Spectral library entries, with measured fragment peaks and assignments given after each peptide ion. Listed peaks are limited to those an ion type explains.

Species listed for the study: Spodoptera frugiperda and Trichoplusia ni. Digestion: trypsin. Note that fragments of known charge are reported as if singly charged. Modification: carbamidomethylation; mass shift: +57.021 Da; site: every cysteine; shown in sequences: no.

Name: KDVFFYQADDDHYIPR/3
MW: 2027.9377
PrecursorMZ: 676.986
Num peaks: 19
120.08 16 immonium F
136.08 38 immonium Y
175.12 16 y1
244.13 10 b2
272.17 63 y2
343.20 17 b3
362.17 11 DVF internal
385.25 15 y3
458.22 11 y7++
548.32 51 y4
637.34 13 b5
685.38 25 y5
696.82 15 y11++
800.40 16 b6
843.89 29 y13++
1030.46 12 y8
1101.49 100 y9
1229.57 29 y10
2028.95 61 precursor
Estimated probability: 99%

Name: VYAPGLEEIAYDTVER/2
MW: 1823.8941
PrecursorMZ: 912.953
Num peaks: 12
136.08 20 immonium Y
155.08 24 PG internal
263.14 40 b2
268.16 20 PGL internal
504.28 32 y4
526.25 17 PGLEE internal
782.37 30 y6
853.40 100 y7
966.49 24 y8
1095.53 74 y9
1224.57 32 y10
1491.74 81 y13
Estimated probability: 99%

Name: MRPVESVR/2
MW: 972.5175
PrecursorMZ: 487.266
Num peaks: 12
175.12 4 y1
271.12 9 b2-NH3
288.15 5 b2
361.22 2 y3
478.26 1 precursor-H2O++
490.26 1 y4
613.31 2 b5
686.38 23 y6
700.35 3 b6
771.42 3 a7
799.41 2 b7
973.53 100 precursor
Estimated probability: 99%

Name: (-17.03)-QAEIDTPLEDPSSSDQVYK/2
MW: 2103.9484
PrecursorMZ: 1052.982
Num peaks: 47
129.10 1 y1-H2O
147.11 5 y1
183.08 5 b2
183.15 10 PL-CO internal
211.14 9 PL internal
217.08 20 DT internal
229.12 3 ID internal
284.12 3 a3
310.18 12 y2
312.12 17 b3
312.16 2 IDT-H2O internal
312.19 3 TPL internal
330.17 8 IDT internal
340.15 5 EID-H2O internal
340.19 9 PLE internal
358.16 6 EID internal
397.21 15 a4
407.19 1 b4-H2O
409.25 1 y3
425.20 11 b4
455.21 22 PLED internal
474.18 5 PSSSD internal
519.29 1 y4-H2O
520.28 3 y4-NH3
537.30 7 y4
540.23 7 b5
602.24 5 PSSSDQ internal
623.27 4 b6-H2O
641.28 21 b6
652.33 3 y5
720.32 1 b7-H2O
826.39 8 y7
913.43 7 y8
962.45 2 b9-H2O
992.47 4 y9-H2O
993.46 2 y9-NH3
1010.48 100 y9
1108.47 2 y10-NH3
1125.51 38 y10
1236.54 2 y11-H2O
1237.53 1 y11-NH3
1254.55 16 y11
1367.64 9 y12
1446.67 5 y13-H2O
1464.69 76 y13
1565.74 4 y14
1680.76 3 y15
Estimated probability: 99%